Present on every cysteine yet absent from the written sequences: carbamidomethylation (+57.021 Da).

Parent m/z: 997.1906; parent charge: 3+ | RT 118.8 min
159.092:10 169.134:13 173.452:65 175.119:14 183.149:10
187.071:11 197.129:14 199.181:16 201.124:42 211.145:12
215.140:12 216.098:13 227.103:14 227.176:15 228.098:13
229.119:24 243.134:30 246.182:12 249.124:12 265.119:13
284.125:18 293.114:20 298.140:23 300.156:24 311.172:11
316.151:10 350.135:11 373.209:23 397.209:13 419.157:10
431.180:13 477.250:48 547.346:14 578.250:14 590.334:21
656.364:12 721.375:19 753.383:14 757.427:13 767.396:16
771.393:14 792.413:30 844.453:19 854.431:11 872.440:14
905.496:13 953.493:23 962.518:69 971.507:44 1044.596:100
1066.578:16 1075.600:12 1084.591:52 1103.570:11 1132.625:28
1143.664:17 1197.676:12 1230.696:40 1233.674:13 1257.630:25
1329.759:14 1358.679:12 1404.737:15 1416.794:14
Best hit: EGLIDKDTVIIEATSGNTGIGLAMICAVK
Match confidence: confident
Mods: only the fixed ones
Chemical formula: C128H221N33O44S2
Theoretical neutral mass: 2988.5512 Da
Neutral mass: 2988.550 Da
Assignments:
159.092:10 [?] 169.134:13 [?] 173.452:65 [?] 175.119:14 [?] 183.149:10 [?]
187.071:11 [b2] 197.129:14 [?] 199.181:16 [?] 201.124:42 [?] 211.145:12 [?]
215.140:12 [?] 216.098:13 [?] 227.103:14 [?] 227.176:15 [?] 228.098:13 [?]
229.119:24 [?] 243.134:30 [?] 246.182:12 [y2] 249.124:12 [?] 265.119:13 [?]
284.125:18 [?] 293.114:20 [?] 298.140:23 [int DTV-H2O] 300.156:24 [b3] 311.172:11 [?]
316.151:10 [int DTV] 350.135:11 [?] 373.209:23 [?] 397.209:13 [?] 419.157:10 [?]
431.180:13 [?] 477.250:48 [y4] 547.346:14 [?] 578.250:14 [?] 590.334:21 [y5]
656.364:12 [b6] 721.375:19 [y6] 753.383:14 [b7-H2O] 757.427:13 [?] 767.396:16 [?]
771.393:14 [b7] 792.413:30 [y7] 844.453:19 [?] 854.431:11 [b8-H2O] 872.440:14 [b8]
905.496:13 [y8] 953.493:23 [y19++] 962.518:69 [y9] 971.507:44 [b9] 1044.596:100 [?]
1066.578:16 [b10-H2O] 1075.600:12 [y10] 1084.591:52 [b10] 1103.570:11 [?] 1132.625:28 [y11]
1143.664:17 [?] 1197.676:12 [b11] 1230.696:40 [?] 1233.674:13 [y12] 1257.630:25 [?]
1329.759:14 [?] 1358.679:12 [?] 1404.737:15 [y14] 1416.794:14 [?]

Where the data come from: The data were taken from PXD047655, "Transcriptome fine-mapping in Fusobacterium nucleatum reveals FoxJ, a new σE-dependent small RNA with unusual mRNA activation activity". The sample material stems from Fusobacterium nucleatum subsp. nucleatum ATCC 23726. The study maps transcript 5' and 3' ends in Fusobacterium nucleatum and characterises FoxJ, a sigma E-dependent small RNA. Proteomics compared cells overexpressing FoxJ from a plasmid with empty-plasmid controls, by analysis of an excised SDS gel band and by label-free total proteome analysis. Proteins were proteolysed with trypsin. The instrument in this experiment was Orbitrap Fusion; ions were fragmented by HCD.